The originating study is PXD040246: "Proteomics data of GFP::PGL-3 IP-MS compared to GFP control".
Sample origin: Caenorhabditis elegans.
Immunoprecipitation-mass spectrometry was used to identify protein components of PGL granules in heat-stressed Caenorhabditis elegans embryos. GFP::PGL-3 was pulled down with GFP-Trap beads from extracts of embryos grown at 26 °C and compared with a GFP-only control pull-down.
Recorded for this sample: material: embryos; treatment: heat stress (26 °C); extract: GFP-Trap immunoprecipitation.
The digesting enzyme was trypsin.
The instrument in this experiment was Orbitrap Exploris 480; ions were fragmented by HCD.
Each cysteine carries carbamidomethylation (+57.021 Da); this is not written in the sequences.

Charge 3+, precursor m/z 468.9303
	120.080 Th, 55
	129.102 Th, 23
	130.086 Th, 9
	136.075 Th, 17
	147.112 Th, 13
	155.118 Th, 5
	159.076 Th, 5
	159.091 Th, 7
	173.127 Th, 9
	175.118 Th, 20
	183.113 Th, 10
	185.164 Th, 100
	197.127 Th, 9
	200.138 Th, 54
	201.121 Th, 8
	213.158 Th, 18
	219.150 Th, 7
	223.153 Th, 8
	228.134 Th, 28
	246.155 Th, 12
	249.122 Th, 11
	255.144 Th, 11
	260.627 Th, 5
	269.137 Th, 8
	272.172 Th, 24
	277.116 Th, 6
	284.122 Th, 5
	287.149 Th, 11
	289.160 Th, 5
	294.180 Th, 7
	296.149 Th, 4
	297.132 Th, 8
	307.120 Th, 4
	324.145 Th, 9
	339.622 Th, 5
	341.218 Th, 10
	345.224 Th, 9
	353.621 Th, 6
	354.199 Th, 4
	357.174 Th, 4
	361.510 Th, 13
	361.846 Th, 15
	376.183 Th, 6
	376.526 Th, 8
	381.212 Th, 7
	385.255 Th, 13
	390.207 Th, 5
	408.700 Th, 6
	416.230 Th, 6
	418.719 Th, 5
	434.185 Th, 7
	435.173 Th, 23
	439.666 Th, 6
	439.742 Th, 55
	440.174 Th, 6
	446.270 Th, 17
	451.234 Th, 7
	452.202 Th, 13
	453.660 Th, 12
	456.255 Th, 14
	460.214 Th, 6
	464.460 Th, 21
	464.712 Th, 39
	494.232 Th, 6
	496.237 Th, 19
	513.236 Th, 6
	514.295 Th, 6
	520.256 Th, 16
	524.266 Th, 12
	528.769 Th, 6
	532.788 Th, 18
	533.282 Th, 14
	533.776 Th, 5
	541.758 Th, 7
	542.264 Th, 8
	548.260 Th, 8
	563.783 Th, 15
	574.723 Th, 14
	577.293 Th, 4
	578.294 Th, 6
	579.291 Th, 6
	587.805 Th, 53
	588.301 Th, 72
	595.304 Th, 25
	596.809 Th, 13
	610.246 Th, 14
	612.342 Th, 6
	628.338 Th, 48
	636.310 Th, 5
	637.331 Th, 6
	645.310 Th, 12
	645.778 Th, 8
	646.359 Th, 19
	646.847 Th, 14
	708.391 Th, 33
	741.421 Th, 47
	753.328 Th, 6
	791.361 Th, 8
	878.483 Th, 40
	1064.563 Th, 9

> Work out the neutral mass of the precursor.
Evaluating 3 × (m/z − 1.00728) gives 1403.769 Da.

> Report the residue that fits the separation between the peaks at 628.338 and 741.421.
The match is leucine or isoleucine (L/I): gap 113.083, residue mass 113.084.

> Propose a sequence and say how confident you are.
{"LVQWHINEIPR": "very strong"}

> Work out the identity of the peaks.
imm(W) 159.091, y1 175.118, a2 185.164, b2 213.158, y2-NH3 255.144, y2 272.172, b3 341.218, int. INE 357.174, y3 385.255, y7(2+) 439.742, int. QWH 452.202, int. HINE 494.232, y4 514.295, y8-NH3(2+) 524.266, y8(2+) 532.788, y9-H2O(2+) 587.805, y9-NH3(2+) 588.301, y9(2+) 596.809, y5 628.338, y6 741.421, y7 878.483, y8 1064.563

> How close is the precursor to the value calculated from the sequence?
Theoretical m/z 468.9297; mass error +1.2 ppm.